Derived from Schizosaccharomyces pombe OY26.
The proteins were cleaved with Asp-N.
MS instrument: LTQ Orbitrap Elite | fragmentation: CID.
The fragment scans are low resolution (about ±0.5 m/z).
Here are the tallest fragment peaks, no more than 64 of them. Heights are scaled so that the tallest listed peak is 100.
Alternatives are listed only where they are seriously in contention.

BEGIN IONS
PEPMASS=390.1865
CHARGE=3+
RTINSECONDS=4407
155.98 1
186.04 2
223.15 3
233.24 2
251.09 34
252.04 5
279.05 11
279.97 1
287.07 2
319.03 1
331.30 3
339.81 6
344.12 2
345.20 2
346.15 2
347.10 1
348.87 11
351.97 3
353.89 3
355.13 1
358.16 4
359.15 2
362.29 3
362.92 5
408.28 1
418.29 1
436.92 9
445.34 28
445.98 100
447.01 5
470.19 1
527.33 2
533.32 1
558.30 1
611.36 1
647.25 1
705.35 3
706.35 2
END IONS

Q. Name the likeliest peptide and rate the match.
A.
1. DYGKFLSAMH - secure

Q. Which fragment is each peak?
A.
y4++	223.15
a2+	251.09
b2+	279.05
y9+++	351.97
y3+	358.16
b6++	362.92
y8-H2O++	436.92
y4+	445.34
y8++	445.98
y5+	558.30
y6+	705.35

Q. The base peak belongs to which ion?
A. m/z 445.98 is y8++: the last 8 residues (GKFLSAMH), charge 2+.

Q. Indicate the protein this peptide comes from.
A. 26S proteasome regulatory subunit rpn10 (rpn10, O94444), residues 68 to 77.